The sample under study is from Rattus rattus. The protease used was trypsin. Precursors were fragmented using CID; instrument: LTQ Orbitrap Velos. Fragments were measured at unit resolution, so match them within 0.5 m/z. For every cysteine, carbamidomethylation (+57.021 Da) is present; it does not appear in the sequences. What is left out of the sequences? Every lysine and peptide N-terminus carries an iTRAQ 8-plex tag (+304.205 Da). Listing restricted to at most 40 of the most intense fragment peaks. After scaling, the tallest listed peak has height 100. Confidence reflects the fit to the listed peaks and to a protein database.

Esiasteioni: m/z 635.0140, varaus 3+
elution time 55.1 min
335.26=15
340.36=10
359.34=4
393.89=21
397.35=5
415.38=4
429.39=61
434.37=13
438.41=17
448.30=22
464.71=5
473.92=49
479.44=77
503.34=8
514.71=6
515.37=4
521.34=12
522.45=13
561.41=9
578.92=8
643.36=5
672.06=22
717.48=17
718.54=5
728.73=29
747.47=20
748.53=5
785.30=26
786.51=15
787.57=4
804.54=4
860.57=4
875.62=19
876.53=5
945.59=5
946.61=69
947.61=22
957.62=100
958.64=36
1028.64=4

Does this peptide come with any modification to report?
No modification to report.

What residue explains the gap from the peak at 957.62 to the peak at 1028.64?
Taking the difference yields 71.02, in agreement with alanine (A), residue mass 71.04.

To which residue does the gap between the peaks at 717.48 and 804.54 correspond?
gap=87.06; residue=serine (S); residue mass=87.03

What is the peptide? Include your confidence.
ESPVSAAPLEGLICR - firm, 99%

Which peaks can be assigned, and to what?
y2 = 335.26, b1 = 434.37, b6 2+ = 438.41, y3 = 448.30, b7 2+ = 473.92, y8 2+ = 479.44, b2-H2O = 503.34, b2 = 521.34, b8 2+ = 522.45, y4 = 561.41, b9 2+ = 578.92, b11 2+ = 672.06, b4 = 717.48, b4 isotope = 718.54, b12 2+ = 728.73, y6 = 747.47, y6 isotope = 748.53, b13 2+ = 785.30, b5 = 804.54, y7 = 860.57, b6 = 875.62, b6 isotope = 876.53, b7 = 946.61, b7 isotope = 947.61, y8 = 957.62, y8 isotope = 958.64, y9 = 1028.64

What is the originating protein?
Nuclear receptor co-repressor 1 (Ncor1, A0ABK0M011, Rattus norvegicus), residues 1353 to 1367.